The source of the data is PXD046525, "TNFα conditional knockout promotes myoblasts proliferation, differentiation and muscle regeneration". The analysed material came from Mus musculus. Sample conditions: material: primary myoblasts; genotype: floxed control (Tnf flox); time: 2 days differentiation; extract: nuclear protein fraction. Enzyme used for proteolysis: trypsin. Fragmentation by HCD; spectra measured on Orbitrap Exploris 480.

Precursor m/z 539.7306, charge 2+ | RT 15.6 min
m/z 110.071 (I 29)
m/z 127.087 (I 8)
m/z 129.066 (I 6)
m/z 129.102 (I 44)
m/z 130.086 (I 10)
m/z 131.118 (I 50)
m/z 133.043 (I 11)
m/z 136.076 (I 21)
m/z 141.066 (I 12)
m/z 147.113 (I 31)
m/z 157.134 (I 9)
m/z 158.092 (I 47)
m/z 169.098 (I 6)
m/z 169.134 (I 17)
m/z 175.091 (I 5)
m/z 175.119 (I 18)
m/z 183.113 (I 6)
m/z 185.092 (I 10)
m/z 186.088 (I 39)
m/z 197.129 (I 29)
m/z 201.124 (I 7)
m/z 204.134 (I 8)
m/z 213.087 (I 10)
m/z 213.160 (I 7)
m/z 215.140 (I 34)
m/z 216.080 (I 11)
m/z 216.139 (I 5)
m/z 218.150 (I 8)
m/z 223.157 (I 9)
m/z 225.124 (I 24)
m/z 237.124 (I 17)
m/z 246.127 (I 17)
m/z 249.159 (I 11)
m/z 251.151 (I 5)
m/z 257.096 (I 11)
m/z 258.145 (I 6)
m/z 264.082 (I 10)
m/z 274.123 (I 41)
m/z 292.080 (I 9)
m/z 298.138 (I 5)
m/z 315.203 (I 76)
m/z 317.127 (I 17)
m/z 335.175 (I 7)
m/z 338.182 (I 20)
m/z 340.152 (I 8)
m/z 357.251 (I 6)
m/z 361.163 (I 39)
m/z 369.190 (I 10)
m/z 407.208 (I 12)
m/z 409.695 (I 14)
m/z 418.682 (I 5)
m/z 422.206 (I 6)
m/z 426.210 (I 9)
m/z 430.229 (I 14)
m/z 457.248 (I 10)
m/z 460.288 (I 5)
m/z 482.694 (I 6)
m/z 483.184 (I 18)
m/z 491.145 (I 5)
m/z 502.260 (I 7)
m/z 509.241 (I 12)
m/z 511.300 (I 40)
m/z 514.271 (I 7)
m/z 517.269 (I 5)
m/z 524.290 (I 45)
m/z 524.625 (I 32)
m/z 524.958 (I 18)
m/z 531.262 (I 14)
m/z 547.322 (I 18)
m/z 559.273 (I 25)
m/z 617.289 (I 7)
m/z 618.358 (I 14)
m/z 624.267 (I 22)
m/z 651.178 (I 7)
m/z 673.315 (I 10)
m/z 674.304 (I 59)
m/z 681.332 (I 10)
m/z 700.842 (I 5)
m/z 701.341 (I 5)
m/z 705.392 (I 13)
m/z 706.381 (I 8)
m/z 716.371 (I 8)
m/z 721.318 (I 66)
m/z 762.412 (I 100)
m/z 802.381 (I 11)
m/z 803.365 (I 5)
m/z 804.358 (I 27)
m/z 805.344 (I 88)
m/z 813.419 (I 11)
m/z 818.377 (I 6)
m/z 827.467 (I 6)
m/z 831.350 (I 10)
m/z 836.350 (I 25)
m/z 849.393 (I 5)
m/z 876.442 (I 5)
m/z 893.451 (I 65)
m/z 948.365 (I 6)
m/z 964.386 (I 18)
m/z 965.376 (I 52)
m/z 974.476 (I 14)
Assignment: IC(+57.02)MN(+0.98)EDPAK
Reliability: very high
Precursor mass error: -0.4 ppm
Explained intensity: 27%
Cleavages seen: 8 of 8
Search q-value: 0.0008
Protein: Scaffold protein ILK (Ilk, O55222)
Species: Mus musculus
Measured neutral mass: 1077.447 Da
Residues the ladder does not order: none
Peak assignments:
129.10 → y(1)-H2O
130.09 → y(1)-NH3
133.04 → immonium C(cam)
147.11 → y(1)
201.12 → y(2)-NH3
218.15 → y(2)
246.13 → a(2)
274.12 → b(2)
315.20 → y(3)
430.23 → y(4)
483.18 → y(8) 2+
491.15 → internal MN(+0.98)ED
559.27 → y(5)
674.30 → y(6)
805.34 → y(7)
965.38 → y(8)